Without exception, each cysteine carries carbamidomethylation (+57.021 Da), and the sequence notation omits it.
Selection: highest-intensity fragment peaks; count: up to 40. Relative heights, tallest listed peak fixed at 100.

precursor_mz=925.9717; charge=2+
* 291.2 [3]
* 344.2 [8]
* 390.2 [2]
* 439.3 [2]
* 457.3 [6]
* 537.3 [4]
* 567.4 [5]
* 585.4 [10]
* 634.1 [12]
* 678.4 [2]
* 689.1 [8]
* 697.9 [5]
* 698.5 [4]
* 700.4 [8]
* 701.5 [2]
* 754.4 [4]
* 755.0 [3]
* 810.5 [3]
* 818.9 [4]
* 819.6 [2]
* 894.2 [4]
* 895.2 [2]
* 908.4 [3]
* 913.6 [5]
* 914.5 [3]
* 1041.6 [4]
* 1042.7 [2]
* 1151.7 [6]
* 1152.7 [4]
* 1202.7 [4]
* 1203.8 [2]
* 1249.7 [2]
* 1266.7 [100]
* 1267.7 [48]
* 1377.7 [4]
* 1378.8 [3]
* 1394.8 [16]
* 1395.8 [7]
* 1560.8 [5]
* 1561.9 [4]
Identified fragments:
ion	m/z
y3+	291.2
y4+	390.2
y5+	537.3
y6+	700.4
y8+	913.6
y9+	1041.6
y11+	1266.7
y11++	634.1
y12+	1394.8
y12++	697.9
y13++	754.4
y14++	818.9
b3+	344.2
b4+	457.3
b5+	585.4
b7+	810.5
b10+	1151.7
b13+	1560.8
y11-NH3+	1249.7
y12-NH3+	1377.7
y12-H2O++	689.1
b4-H2O+	439.3
b5-H2O+	567.4
y6+ isotope	701.5
y8+ isotope	914.5
y9+ isotope	1042.7
b10+ isotope	1152.7
y11+ isotope	1267.7
y12-NH3+ isotope	1378.8
y12+ isotope	1395.8
b13+ isotope	1561.9
Peptide: TLEIQPQQNVYM(ox)VSGK
How sure: 0.99
Modified residues: oxidation on M12; Elemental formula: C80H131N21O27S; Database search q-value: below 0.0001; Protein: ATP-dependent zinc metalloprotease FtsH (ftsH, A0A0H3KEJ6); Observed mass: 1849.929 Da

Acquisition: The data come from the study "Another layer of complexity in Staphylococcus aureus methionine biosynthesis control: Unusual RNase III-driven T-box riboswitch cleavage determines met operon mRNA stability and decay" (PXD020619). The sample derives from Staphylococcus aureus subsp. aureus str. Newman. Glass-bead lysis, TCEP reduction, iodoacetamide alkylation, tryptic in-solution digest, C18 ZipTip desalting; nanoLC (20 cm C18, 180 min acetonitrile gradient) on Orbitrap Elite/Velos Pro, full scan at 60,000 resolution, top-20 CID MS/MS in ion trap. Recorded for this sample: strain: Newman; material: cells; medium: chemically defined medium without methionine; treatment: methionine addition after methionine deprivation; dose: 10 mM methionine; time: 60 min after methionine addition; method: Orbitrap Elite, label-free. Digest: trypsin. Fragmentation was carried out by CID. Low-resolution MS/MS; allow 0.5 m/z on fragment masses.